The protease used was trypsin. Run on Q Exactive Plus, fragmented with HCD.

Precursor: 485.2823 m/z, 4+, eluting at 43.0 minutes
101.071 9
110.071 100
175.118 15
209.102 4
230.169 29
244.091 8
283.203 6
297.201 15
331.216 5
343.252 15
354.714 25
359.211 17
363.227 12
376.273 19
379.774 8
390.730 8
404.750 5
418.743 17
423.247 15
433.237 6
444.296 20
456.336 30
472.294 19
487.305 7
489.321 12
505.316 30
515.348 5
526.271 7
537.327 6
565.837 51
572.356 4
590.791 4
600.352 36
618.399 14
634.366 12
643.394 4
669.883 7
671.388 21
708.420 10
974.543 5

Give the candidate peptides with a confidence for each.
(tmt)-ELQAHGADELLK(tmt)R - 99%

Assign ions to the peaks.
175.118 → y(1)+
379.774 → y(4)++
444.296 → y(5)++
537.327 → y(7)++
565.837 → y(8)++
634.366 → y(9)++
423.247 → y(9)+++
669.883 → y(10)++
359.211 → b(1)+
472.294 → b(2)+
600.352 → b(3)+
671.388 → b(4)+
433.237 → b(6)++
526.271 → b(8)++
590.791 → b(9)++
515.348 → y(2)-NH3+
331.216 → a(1)+
572.356 → a(3)+
643.394 → a(4)+
209.102 → int AH
244.091 → int GAD
101.071 → Q immonium
110.071 → H immonium
230.169 → cleaved tag